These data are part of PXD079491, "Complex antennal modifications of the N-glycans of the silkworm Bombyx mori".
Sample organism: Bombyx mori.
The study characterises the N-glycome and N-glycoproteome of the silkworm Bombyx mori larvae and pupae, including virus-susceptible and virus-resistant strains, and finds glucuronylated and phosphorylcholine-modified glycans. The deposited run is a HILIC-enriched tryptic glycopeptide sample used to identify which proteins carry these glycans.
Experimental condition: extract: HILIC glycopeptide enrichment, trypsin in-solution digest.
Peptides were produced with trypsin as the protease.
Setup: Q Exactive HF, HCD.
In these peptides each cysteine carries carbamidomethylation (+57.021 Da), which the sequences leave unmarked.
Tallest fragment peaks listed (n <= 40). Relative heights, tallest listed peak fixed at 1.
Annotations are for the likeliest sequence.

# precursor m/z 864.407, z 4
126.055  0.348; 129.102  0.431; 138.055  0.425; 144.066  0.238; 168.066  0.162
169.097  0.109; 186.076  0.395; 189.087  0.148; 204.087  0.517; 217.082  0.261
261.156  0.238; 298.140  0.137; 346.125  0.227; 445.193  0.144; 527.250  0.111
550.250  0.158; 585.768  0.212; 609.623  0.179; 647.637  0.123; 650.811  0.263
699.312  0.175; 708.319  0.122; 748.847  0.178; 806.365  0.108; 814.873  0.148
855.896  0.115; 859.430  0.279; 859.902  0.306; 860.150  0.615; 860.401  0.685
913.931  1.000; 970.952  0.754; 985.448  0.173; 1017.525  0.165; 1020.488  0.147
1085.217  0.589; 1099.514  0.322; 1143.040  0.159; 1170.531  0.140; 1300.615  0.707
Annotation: 261.156 = y2 +NK, 859.430 = y7, 1300.615 = y12, 650.811 = y12(2+), 913.931 = y17(2+), 609.623 = y17(3+), 970.952 = y18(2+) +N, 647.637 = y18(3+), 1020.488 = y19(2+) +V, 1099.514 = y21(2+) +GT, 1143.040 = y22(2+) +S, 217.082 = b2 +SE, 346.125 = b3 +E, 445.193 = b4 +V, 985.448 = b9, 550.250 = b10(2+) +N, 1170.531 = b11 +A, 585.768 = b11(2+), 708.319 = b14(2+) +SGT, 814.873 = b16(2+) +VN, 129.102 = y1-H2O, 699.312 = b14-H2O(2+), 748.847 = b15-H2O(2+), 806.365 = b16-NH3(2+), 189.087 = a2, 859.902 = parent-H2O(4+), 860.150 = parent-NH3(4+), 169.097 = internal PA, 298.140 = internal PAE, 527.250 = internal PAETQ, 860.401 = parent-NH3(4+) isotope
Interpretation: SEEVKPEDANASGTVNPAETQPSAADTRPEDNK
Match confidence: 90%
Theoretical neutral mass: 3453.5768 Da
Bond coverage: 13 of 32
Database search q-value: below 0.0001
Protein: BAG domain-containing protein (692383, A0A8R2GAV6)
Location: 559-591
Taxon: Bombyx mori
Measured neutral mass: 3453.599 Da
Residues whose order the peaks leave open: S1-E2, K5-A9, G13-T14, P17-Q21, P22-D26, T27-D31, N32-K33